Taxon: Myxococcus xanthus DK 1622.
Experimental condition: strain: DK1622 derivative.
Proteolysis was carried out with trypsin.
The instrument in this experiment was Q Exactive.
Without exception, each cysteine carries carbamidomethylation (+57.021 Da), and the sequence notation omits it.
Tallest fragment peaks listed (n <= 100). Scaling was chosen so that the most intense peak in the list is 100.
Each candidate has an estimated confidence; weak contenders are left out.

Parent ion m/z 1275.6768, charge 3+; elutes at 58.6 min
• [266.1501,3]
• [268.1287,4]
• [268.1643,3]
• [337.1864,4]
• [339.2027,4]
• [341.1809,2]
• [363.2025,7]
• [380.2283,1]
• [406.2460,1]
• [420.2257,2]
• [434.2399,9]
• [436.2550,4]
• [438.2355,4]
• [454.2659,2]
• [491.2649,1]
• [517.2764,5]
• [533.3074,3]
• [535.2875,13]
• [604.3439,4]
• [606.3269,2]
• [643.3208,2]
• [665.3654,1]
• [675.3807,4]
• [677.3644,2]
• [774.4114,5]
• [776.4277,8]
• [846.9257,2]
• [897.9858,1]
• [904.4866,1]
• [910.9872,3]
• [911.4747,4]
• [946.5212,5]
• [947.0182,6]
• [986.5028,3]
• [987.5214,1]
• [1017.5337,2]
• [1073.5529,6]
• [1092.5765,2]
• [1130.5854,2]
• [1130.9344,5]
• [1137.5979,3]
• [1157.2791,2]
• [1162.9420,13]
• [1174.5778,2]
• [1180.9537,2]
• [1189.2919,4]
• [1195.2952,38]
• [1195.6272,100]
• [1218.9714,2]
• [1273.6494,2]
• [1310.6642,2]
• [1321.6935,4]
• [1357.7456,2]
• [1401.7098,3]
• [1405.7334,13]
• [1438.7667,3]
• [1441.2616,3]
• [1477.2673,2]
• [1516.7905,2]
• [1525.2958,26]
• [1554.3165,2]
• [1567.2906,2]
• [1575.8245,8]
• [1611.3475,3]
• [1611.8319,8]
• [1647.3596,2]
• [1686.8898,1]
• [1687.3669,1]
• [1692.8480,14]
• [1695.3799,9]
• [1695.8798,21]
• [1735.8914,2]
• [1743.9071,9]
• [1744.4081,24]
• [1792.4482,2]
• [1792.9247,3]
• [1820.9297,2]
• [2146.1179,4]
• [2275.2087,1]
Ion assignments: 643.3208 y5, 986.5028 y8, 1073.5529 y9, 1174.5778 y10, 1273.6494 y11, 1401.7098 y12, 1692.8480 y15, 846.9257 y15++, 1820.9297 y16, 910.9872 y16++, 2146.1179 y19, 1137.5979 y20++, 1321.6935 y24++, 1405.7334 y26++, 1441.2616 y27++, 1525.2958 y29++, 1575.8245 y30++, 1611.3475 y31++, 1695.3799 y33++, 1743.9071 y34++, 1792.4482 y35++, 1195.2952 y35+++, 1218.9714 y36+++, 339.2027 b4, 436.2550 b5, 533.3074 b6, 604.3439 b7, 675.3807 b8, 776.4277 b9, 1744.4081 b36++, 1516.7905 y29-NH3++, 1567.2906 y30-NH3++, 1686.8898 y33-NH3++, 1611.8319 b34-NH3++, 1735.8914 b36-NH3++, 266.1501 internal APP, 337.1864 internal AAPP, 341.1809 internal PAAT, 363.2025 internal APPP, 434.2399 internal PPPAA, 438.2355 internal PPAAT, 454.2659 internal EKPV, 535.2875 internal PPPAAT, 1195.6272 y35+++ 13C, 1695.8798 y33++ 13C
Putative peptide: VAAPPPAATPAAPAPAAEKPVEKPGHQVTSPFVGTFYR [99%]
Mods: none
Molecular formula: C177H270N46O49
Calculated monoisotopic mass: 3824.0050 Da
Mass error: +0.9 ppm
Matched intensity: 80%
Protein match: Biotin carboxyl carrier protein of acetyl-CoA carboxylase (accB, Q1D0B8)
Residues: 97-134
Protein's organism: Myxococcus xanthus
Neutral mass: 3824.009 Da
Order taken from the database: V1-A2, P10-A11, P13-A14, P15-E18, P20-E22, P24-H26, P31-V33, G34-F36, Y37-R38